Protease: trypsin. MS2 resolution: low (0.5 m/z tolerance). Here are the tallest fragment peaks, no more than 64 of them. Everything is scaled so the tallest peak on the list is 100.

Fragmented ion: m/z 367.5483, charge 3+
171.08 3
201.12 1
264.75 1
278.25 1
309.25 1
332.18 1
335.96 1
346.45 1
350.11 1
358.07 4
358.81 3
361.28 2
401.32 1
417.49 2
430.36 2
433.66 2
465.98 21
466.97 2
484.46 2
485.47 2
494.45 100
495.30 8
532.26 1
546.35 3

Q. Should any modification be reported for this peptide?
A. Modifications to report: none.

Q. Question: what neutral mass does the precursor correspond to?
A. The expression (m/z − 1.00728) × 3 evaluates to 1099.623 Da.

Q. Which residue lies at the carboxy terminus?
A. K, that is, lysine.

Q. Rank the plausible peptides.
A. IGAEIAEAAKK [99%]

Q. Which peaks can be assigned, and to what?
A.
mz,ion
171.08,b2
417.49,y4
430.36,y8++
465.98,y9++
484.46,b5
494.45,y10++
546.35,y5

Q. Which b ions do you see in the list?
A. b2 and b5.

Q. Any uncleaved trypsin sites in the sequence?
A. Yes, 1: after K10.